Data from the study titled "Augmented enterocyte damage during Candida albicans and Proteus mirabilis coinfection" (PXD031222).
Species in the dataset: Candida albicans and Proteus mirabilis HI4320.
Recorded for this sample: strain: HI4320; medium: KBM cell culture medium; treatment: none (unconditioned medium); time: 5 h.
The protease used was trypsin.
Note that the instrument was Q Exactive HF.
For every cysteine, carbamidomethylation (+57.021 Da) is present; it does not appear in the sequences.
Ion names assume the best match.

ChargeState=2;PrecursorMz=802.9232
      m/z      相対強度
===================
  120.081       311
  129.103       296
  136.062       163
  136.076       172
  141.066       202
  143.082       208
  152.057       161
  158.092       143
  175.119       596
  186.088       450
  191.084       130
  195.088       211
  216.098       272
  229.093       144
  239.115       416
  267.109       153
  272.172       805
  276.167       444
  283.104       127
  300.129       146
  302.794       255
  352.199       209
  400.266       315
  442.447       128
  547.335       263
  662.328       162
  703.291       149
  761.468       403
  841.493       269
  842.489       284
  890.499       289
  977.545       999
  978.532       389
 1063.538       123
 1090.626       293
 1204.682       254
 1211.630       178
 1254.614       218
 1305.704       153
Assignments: 175.119: y1, 272.172: y2, 400.266: y3, 547.335: y4, 761.468: y6, 890.499: y7, 977.545: y8, 1090.626: y9, 1204.682: y10, 1305.704: y11, 186.088: b2, 300.129: b3, 283.104: b3-NH3, 158.092: a2, 216.098: internal NT, 229.093: internal NN, 120.081: imm F
Ranking:
* ANNTNLSETLFKPR	99%
Share of listed intensity explained: 55%
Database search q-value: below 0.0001
Protein match: Esterase (yafA, B4EUU8)
Taxon: Proteus mirabilis
Precursor neutral mass: 1603.832 Da
Residues whose order the peaks leave open: A1-N2, T9-L10